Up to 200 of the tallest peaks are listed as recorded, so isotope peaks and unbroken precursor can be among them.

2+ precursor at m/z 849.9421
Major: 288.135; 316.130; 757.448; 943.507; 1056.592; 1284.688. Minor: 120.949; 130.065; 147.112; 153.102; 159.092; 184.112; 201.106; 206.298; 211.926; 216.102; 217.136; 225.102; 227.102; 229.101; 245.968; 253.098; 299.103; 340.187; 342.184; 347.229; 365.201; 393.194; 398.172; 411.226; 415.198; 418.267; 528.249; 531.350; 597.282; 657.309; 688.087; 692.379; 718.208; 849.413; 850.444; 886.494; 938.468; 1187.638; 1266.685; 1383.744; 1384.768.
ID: WEVPMLGEPELASLK (0.99)
Mods: none
Elemental formula: C78H123N17O23S
Calculated mass: 1697.8698 Da
Mass error: -0.1 ppm
Matched intensity: 86%
Backbone bonds with an ion: 11 of 14
Protein match: Bifunctional glutamate/proline--tRNA ligase (LOC113498448, A0A7E5W0U1)
Neutral mass: 1697.870 Da
Marked peaks: [(147.112, "y1"), (159.092, "imm W"), (201.106, "PM-CO internal"), (227.102, "EP internal"), (229.101, "PM internal"), (288.135, "a2"), (316.130, "b2"), (340.187, "PEL internal"), (342.184, "PML internal"), (347.229, "y3"), (411.226, "PELA internal"), (415.198, "b3"), (418.267, "y4"), (528.249, "PMLGE internal"), (531.350, "y5"), (692.379, "y13++"), (757.448, "y7"), (886.494, "y8"), (943.507, "y9"), (1056.592, "y10"), (1187.638, "y11"), (1266.685, "y12-H2O"), (1284.688, "y12"), (1383.744, "y13")]

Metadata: Organisms in this study: Spodoptera frugiperda and Trichoplusia ni. Sample conditions: strain: High Five; material: cells; extract: tryptic peptides, high pH reversed-phase prefractionated; method: MaxQuant Andromeda peak list, HCD FTMS. Digested with trypsin. The software merged each recognised isotope cluster into one peak at charge 1.